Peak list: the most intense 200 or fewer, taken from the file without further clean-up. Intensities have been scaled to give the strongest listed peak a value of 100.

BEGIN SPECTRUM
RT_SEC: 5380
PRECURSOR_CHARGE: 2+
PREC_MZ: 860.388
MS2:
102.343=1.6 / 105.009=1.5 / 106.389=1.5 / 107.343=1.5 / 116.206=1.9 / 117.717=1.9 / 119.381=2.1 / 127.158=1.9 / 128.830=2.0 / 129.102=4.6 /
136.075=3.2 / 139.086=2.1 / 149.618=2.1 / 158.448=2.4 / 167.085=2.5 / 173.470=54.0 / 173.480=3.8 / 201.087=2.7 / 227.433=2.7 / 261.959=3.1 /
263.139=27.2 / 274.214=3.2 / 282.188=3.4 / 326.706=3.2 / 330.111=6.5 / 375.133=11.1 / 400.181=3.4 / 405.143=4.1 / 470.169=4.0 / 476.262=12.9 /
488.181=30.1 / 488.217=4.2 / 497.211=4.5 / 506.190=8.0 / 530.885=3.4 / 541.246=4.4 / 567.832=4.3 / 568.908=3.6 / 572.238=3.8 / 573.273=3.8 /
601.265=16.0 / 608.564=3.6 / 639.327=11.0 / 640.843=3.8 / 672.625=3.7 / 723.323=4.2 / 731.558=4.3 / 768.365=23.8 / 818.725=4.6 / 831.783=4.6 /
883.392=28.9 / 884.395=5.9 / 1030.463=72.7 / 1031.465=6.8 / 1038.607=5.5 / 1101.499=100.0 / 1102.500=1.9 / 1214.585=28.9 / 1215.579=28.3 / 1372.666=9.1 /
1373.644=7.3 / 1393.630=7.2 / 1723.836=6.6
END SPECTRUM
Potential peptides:
#1 (ac)-ASM(ox)GTLAFDEYGRPF (99%)
Elemental formula: C77H110N18O25S; Bonds covered: 11 of 14; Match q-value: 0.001; Observed mass: 1718.761 Da
Interpreted peaks: y2 at 263.139, y4 at 476.262, y5 at 639.327, y6 at 768.365, y7 at 883.392, y8 at 1030.463, y9 at 1101.499, y10 at 1214.585, y12 at 1372.666, b2 at 201.087, b4 at 405.143, b5 at 506.190, b3-H2O at 330.111, b5-H2O at 488.181, b6-H2O at 601.265, b13-CH4SO at 1393.630, Imm-Y at 136.075, y7 isotope at 884.395, y8 isotope at 1031.465, y9 isotope at 1102.500, y10 isotope at 1215.579

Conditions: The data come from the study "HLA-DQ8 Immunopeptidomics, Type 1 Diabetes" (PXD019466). Sampled organism(s): Homo sapiens. Cells lysed, HLA-DQ purified with anti-DQ antibody (SPV-L3), peptides eluted with acetic acid, RP-HPLC fractionated, concatenated fractions analysed by nanoLC on Orbitrap Fusion, data-dependent acquisition. Experimental condition: material: B lymphoblastoid cells (EBV-transformed), HLA-DQ8 immunopurified peptides; extract: anti-HLA-DQ immunoaffinity, acid elution. Note that the peptides were measured with no protease digestion. Instrument used: Orbitrap Fusion.